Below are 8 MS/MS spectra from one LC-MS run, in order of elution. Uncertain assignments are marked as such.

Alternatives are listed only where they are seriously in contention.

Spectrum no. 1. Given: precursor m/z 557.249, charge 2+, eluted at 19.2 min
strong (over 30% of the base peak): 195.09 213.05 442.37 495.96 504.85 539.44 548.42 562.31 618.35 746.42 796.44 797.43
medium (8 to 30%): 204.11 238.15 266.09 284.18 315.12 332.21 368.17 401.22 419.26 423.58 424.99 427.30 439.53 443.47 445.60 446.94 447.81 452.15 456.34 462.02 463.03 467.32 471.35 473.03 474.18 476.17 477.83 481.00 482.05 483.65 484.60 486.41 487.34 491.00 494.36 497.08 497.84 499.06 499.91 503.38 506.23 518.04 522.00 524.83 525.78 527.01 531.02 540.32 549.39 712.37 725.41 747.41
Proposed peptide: DN(deam)HQDQTVR
Estimated confidence: 0.95
Chemical formula: C43H68N16O19; Neutral mass: 1112.483 Da
Fragment matches: 503.38 = y4, 618.35 = y5, 746.42 = y6, 442.37 = y7^2+, 499.91 = y8^2+, 368.17 = b3, 495.96 = b4, 213.05 = b2-H2O, 548.42 = p-H2O^2+, 497.08 = b4 isotope, 747.41 = y6 isotope

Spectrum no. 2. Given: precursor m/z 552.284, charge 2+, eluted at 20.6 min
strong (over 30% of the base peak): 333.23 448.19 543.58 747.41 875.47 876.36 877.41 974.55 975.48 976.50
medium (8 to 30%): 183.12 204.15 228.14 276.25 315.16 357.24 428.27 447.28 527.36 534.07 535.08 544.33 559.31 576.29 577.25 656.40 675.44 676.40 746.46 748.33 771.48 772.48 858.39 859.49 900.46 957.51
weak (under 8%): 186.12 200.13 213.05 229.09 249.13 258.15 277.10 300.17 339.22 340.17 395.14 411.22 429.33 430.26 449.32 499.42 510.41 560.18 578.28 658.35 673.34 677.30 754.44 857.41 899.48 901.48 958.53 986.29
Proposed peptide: KVEAVEN(deam)EGK
Estimated confidence: 0.99
Chemical formula: C46H78N12O19; Neutral mass: 1102.553 Da
Fragment matches: 204.15 = y2, 333.23 = y3, 448.19 = y4, 577.25 = y5, 676.40 = y6, 747.41 = y7, 876.36 = y8, 975.48 = y9, 228.14 = b2, 357.24 = b3, 428.27 = b4, 527.36 = b5, 656.40 = b6, 771.48 = b7, 900.46 = b8, 957.51 = b9, 186.12 = y2-H2O, 315.16 = y3-H2O, 430.26 = y4-H2O, 559.31 = y5-H2O, 658.35 = y6-H2O, 858.39 = y8-H2O, 339.22 = b3-H2O, 411.22 = b4-NH3, 510.41 = b5-NH3, 754.44 = b7-NH3, 200.13 = a2, 499.42 = a5, 543.58 = p-H2O^2+, 449.32 = y4 isotope, 578.28 = y5 isotope, 677.30 = y6 isotope, 748.33 = y7 isotope, 859.49 = y8-H2O isotope, 877.41 = y8 isotope, 901.48 = b8 isotope, 976.50 = y9 isotope

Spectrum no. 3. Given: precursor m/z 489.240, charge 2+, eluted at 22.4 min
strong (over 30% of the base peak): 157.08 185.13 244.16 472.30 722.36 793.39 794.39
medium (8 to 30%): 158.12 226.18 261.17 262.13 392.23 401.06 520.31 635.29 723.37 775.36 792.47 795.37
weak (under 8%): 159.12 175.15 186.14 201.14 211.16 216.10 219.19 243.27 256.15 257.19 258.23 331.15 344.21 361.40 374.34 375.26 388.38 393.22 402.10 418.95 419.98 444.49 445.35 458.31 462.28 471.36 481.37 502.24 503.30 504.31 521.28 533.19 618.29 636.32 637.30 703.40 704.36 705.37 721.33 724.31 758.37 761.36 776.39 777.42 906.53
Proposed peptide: ALASN(deam)QMNK
Estimated confidence: 0.95
Chemical formula: C39H68N12O15S; Neutral mass: 976.465 Da
Fragment matches: 261.17 = y2, 392.23 = y3, 520.31 = y4, 635.29 = y5, 722.36 = y6, 793.39 = y7, 906.53 = y8, 185.13 = b2, 256.15 = b3, 458.31 = b5, 244.16 = y2-NH3, 375.26 = y3-NH3, 502.24 = y4-H2O, 503.30 = y4-NH3, 618.29 = y5-NH3, 705.37 = y6-NH3, 775.36 = y7-H2O, 157.08 = a2, 393.22 = y3 isotope, 504.31 = y4-NH3 isotope, 521.28 = y4 isotope, 636.32 = y5 isotope, 723.37 = y6 isotope, 794.39 = y7 isotope

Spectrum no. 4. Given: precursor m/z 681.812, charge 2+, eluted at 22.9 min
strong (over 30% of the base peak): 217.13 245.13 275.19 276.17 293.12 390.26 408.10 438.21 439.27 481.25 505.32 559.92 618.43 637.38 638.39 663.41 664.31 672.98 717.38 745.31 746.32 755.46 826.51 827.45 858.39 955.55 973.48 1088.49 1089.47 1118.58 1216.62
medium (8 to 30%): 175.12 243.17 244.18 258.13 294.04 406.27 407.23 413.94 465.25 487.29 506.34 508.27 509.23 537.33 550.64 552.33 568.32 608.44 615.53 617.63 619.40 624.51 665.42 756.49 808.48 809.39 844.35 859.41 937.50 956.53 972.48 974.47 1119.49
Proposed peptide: DEYEAHIN(deam)DKK
Estimated confidence: 0.98
Chemical formula: C58H87N15O23; Neutral mass: 1361.609 Da
Fragment matches: 275.19 = y2, 390.26 = y3, 505.32 = y4, 618.43 = y5, 755.46 = y6, 826.51 = y7, 413.94 = y7^2+, 955.55 = y8, 1118.58 = y9, 559.92 = y9^2+, 624.51 = y10^2+, 245.13 = b2, 408.10 = b3, 537.33 = b4, 745.31 = b6, 858.39 = b7, 973.48 = b8, 1088.49 = b9, 1216.62 = b10, 808.48 = y7-H2O, 809.39 = y7-NH3, 937.50 = y8-H2O, 615.53 = y10-H2O^2+, 217.13 = a2, 487.29 = y4-H2O or b8^2+, 672.98 = p-H2O^2+, 506.34 = y4 isotope, 746.32 = b6 isotope, 756.49 = y6 isotope, 827.45 = y7 isotope, 859.41 = b7 isotope, 956.53 = y8 isotope, 974.47 = b8 isotope, 1089.47 = b9 isotope, 1119.49 = y9 isotope

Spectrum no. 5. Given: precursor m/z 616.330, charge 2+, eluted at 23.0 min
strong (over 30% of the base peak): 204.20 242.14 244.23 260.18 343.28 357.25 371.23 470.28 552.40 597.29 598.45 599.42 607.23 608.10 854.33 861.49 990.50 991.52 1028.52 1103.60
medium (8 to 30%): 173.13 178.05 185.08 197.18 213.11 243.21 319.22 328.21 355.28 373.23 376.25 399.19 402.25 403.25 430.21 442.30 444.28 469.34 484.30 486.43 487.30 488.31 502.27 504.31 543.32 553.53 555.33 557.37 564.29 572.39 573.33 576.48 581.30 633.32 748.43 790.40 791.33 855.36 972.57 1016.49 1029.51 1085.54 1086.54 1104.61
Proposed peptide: KIELDEKGN(deam)GK
Estimated confidence: 0.99
Chemical formula: C52H90N14O20; Neutral mass: 1230.645 Da
Fragment matches: 204.20 = y2, 319.22 = y3, 376.25 = y4, 504.31 = y5, 633.32 = y6, 748.43 = y7, 861.49 = y8, 990.50 = y9, 1103.60 = y10, 552.40 = y10^2+, 242.14 = b2, 371.23 = b3, 484.30 = b4, 1028.52 = b9, 1085.54 = b10, 581.30 = b5-H2O, 343.28 = a3, 543.32 = b10^2+ or y10-H2O^2+, 607.23 = p-H2O^2+, 991.52 = y9 isotope, 1029.51 = b9 isotope, 1104.61 = y10 isotope

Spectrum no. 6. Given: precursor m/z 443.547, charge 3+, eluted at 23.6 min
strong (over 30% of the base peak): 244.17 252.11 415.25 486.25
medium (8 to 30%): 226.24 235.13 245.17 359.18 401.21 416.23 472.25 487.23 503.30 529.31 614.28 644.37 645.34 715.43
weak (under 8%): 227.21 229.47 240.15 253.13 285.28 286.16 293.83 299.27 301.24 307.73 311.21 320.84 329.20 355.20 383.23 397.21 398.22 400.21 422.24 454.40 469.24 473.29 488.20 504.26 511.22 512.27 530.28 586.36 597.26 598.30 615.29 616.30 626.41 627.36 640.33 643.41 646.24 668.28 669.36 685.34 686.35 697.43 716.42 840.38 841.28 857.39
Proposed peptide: NHYAQAN(deam)GIDPK
Estimated confidence: 0.98
Chemical formula: C57H85N17O20; Neutral mass: 1327.619 Da
Fragment matches: 244.17 = y2, 359.18 = y3, 472.25 = y4, 529.31 = y5, 644.37 = y6, 715.43 = y7, 422.24 = y8^2+, 252.11 = b2, 415.25 = b3, 486.25 = b4, 614.28 = b5, 685.34 = b6, 857.39 = b8, 226.24 = y2-H2O, 235.13 = b2-NH3, 397.21 = b3-H2O, 469.24 = b4-NH3, 597.26 = b5-NH3, 416.23 = b3 isotope, 473.29 = y4 isotope, 487.23 = b4 isotope, 615.29 = b5 isotope, 645.34 = y6 isotope, 686.35 = b6 isotope, 716.42 = y7 isotope

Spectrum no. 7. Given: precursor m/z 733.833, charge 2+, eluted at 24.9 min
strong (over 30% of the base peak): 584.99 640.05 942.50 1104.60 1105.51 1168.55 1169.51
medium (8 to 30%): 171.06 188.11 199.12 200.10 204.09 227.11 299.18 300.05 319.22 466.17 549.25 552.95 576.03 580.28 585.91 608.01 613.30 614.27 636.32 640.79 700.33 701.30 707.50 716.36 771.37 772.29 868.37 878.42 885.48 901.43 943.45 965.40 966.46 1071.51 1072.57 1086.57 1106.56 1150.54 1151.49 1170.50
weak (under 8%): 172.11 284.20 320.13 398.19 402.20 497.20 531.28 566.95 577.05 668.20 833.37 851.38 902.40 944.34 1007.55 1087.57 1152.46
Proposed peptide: VAQPEGNASFM(ox)N(deam)GK
Estimated confidence: 0.99
Chemical formula: C61H95N17O23S; Neutral mass: 1465.651 Da
Fragment matches: 204.09 = y2, 319.22 = y3, 466.17 = y4, 613.30 = y5, 700.33 = y6, 771.37 = y7, 885.48 = y8, 942.50 = y9, 1071.51 = y10, 1168.55 = y11, 584.99 = y11^2+, 171.06 = b2, 299.18 = b3, 868.37 = y8-NH3, 1150.54 = y11-H2O, 1151.49 = y11-NH3, 640.05 = y12-H2O^2+, 497.20 = a5, 614.27 = y5 isotope, 701.30 = y6 isotope, 772.29 = y7 isotope, 943.45 = y9 isotope, 1072.57 = y10 isotope, 1152.46 = y11-NH3 isotope, 1169.51 = y11 isotope

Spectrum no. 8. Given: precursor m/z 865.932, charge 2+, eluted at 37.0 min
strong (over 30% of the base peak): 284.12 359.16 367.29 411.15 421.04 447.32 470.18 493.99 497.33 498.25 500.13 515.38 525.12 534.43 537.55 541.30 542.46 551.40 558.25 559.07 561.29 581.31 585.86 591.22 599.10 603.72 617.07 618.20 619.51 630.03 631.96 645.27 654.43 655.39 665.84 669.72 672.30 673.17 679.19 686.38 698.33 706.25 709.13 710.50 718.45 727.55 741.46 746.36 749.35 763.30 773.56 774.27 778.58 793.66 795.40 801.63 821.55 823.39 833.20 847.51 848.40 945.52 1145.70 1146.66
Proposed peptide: NAN(deam)DGISLAQTAEGALGK
Estimated confidence: 0.45
Neutral mass: 1729.849 Da
Fragment matches: 645.27 = y7, 746.36 = y8, 945.52 = y10, 1145.70 = y12, 630.03 = y13^2+, 773.56 = y16^2+, 1146.66 = y12 isotope

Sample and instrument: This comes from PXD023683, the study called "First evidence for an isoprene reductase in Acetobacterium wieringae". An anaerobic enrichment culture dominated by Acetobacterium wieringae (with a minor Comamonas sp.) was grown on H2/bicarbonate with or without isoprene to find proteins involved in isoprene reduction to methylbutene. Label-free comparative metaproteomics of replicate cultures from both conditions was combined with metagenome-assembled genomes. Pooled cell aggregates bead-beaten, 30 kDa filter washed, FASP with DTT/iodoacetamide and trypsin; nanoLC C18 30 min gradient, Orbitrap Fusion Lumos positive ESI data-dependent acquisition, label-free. Sample conditions: organism: enrichment culture (Acetobacterium wieringae and Comamonas sp.); material: cells; medium: H2/bicarbonate minimal medium; treatment: isoprene; time: 10 days. The proteins had been digested by trypsin. The measurements used Orbitrap Fusion Lumos as the mass spectrometer and HCD for fragmentation. The fragment scans are low resolution (about ±0.5 m/z).